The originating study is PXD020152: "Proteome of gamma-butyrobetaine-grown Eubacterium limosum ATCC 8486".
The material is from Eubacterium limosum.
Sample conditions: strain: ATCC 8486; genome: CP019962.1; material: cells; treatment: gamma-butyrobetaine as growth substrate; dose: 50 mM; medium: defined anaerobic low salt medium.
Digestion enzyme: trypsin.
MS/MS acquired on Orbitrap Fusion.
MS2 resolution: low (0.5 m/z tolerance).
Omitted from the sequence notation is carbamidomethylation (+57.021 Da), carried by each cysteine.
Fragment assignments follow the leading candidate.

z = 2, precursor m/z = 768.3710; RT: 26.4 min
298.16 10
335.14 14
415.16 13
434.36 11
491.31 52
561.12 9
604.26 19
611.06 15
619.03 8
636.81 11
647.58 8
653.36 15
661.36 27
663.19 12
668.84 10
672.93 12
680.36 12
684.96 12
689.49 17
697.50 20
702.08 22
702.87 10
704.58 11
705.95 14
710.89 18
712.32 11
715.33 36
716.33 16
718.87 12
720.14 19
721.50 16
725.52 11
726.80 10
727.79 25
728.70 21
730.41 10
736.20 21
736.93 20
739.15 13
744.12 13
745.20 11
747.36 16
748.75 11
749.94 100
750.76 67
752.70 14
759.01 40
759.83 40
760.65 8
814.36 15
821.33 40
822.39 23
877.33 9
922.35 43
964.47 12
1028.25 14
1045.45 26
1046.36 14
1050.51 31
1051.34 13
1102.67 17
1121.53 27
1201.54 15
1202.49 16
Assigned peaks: y2 +CR 335.14, y4 +GV 491.31, y5 +I 604.26, y7 +GC 821.33, y8 +T 922.35, y9 +Q 1050.51, y10 +A 1121.53, y12²⁺ +TV 661.36, y13²⁺ +V 710.89, b4 415.16, b7 +AQT 715.33, b10 +GCI 1045.45, b12 +GV 1201.54, b3-H2O 298.16, parent-H2O²⁺ 759.01, b7 M+1 716.33, y7 M+1 822.39, b10 M+1 1046.36, y9 M+1 1051.34
Putative peptide: DVTVAQTGCIGVCR
Confidence: high
Close rivals: none in contention
Modified residues: only the fixed ones | Molecular formula: C61H106N20O22S2 | Theoretical neutral mass: 1534.7232 Da | Error: +2.8 ppm | Explained intensity: 38% | Cleavages seen: 9 of 13 | Neutral mass: 1534.727 Da | Order not fixed by the main ion series: T3-V4, G8-C9, G11-V12, C13-R14